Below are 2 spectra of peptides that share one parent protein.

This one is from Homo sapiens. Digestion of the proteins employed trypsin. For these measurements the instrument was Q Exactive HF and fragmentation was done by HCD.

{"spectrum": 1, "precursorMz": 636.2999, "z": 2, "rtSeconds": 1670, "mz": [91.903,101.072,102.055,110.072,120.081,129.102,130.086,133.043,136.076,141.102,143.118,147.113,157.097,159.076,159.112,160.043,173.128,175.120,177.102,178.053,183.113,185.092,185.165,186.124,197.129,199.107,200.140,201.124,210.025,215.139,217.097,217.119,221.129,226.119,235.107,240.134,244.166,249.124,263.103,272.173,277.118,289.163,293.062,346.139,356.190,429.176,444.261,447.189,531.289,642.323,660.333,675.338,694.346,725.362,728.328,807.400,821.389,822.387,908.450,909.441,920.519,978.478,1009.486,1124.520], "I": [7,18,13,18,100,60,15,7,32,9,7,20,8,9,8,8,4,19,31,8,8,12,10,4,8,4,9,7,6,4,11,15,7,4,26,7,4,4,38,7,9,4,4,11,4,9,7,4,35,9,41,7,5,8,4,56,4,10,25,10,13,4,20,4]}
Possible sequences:
#1 FDTTFESARPT (99%)
Labelled peaks: imm F (120.081), y7 (807.400), y6 (660.333), b2 (263.103), y5 (531.289), a2 (235.107), y8 (908.450), y2 (217.119), y1-H2O (102.055), b3-H2O (346.139), y6-H2O (642.323), int(FE) (277.118), int(SA) (159.076), y4 (444.261), int(TF-CO) (221.129), y10 (1124.520), b4-H2O (447.189), int(TF) (249.124), y2-H2O (199.107), y3-NH3 (356.190)

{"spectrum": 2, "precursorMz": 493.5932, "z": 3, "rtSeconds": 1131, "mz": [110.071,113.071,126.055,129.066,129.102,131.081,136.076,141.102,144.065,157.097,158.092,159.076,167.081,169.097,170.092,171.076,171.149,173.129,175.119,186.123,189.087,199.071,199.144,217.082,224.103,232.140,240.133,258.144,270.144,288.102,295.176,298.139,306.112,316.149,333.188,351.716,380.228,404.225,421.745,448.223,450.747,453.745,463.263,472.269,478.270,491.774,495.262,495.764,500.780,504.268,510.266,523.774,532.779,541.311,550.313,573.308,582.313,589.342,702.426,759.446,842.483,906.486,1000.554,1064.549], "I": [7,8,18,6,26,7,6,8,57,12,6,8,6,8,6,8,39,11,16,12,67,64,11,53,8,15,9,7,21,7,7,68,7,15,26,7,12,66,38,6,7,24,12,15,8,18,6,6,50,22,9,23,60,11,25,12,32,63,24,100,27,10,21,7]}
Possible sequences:
#1 DTVVGTM(+15.99)GLK(+57.02)ATGR (90%)
Labelled peaks: y7 (759.446), b3-H2O (298.139), a2 (189.087), y4 (404.225), b2-H2O (199.071), y5 (589.342), y10²⁺ (532.779), b2 (217.082), y10-CH4SO²⁺ (500.780), int(VV-CO) (171.149), y8-CH4SO²⁺ (421.745), y11²⁺ (582.313), y8-CH4SO (842.483), y3 (333.188), int(VG-CO) (129.102), y11-CH4SO²⁺ (550.313), y8²⁺ (453.745), y6 (702.426), y10-H2O²⁺ (523.774), y9²⁺ (504.268), y10-CH4SO (1000.554), y1 (175.119), b3 (316.149), y2 (232.140), y9-CH4SO²⁺ (472.269), int(VG) (157.097), y7²⁺ (380.228), y11-H2O²⁺ (573.308), int(VV) (199.144), y8 (906.486), int(VGT-H2O) (240.133), int(GT) (159.076), y5²⁺ (295.176), y10 (1064.549), int(VGT) (258.144), int(GTM(+15.99)) (306.112), y6²⁺ (351.716), int(GT-CO) (131.081), int(GTM(+15.99)-H2O) (288.102), y9-H2O²⁺ M+1 (495.764), y1-NH3 (158.092), y9-H2O²⁺ (495.262)

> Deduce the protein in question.
NAD-dependent protein deacylase sirtuin-6 (SIRT6, Q8N6T7).

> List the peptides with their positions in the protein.
FDTTFESARPT (82-92), DTVVGTMGLKATGR (151-164).

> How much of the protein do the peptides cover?
25 of 355 residues; coverage 7%.